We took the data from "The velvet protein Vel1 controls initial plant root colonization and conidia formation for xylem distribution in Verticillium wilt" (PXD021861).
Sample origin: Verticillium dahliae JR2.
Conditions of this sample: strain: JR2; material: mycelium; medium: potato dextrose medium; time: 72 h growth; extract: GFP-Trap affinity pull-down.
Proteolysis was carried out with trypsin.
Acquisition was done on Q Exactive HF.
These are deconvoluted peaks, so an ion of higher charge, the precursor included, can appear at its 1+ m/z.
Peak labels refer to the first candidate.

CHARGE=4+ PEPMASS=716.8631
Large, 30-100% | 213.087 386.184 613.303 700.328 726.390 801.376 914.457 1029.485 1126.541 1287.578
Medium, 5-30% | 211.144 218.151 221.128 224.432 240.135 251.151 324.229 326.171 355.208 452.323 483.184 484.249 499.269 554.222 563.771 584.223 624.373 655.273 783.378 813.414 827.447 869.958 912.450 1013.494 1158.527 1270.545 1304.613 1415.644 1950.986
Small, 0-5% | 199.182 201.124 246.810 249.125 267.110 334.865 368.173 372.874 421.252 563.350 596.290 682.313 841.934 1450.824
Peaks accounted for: y2 +AK at 218.151, y3 +H at 355.208, y4 +E at 484.249, y6 +SE at 700.328, y7 +T at 801.376, y10 +PDL at 1126.541, y10^2 at 563.771, b2 +TF at 249.125, b3 +H at 386.184, b4 +L at 499.269, b5 +N at 613.303, b6 +L at 726.390, b7 +T at 827.447, b8 +S at 914.457, b9 +D at 1029.485, b10 +E at 1158.527, b11 +E at 1287.578, b14^2 +KPL at 813.414, b15^2 +L at 869.958, b17 +PD at 1950.986, y2-NH3 at 201.124, y6-H2O at 682.313, y7-H2O at 783.378, b3-H2O at 368.173, b5-NH3 at 596.290, b11-NH3 at 1270.545, a2 at 221.128, internal PL at 211.144, internal PD at 213.087, internal HL at 251.151, internal EH at 267.110, internal PLL at 324.229, internal LPD at 326.171, internal KPLL at 452.323, internal SEEH at 483.184
Match: TFHLNLTSDEEKPLLPDLTSEEHAK, high
Modifications: none | Chemical formula: C126H198N32O44 | Calculated mass: 2863.4240 Da | Error: -0.2 ppm | Matched intensity: 88% | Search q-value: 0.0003 | Protein match: homocitrate synthase (BJF96_g1292, A0A2J8E7U1) | Position in protein: 423-447 | Species: Verticillium dahliae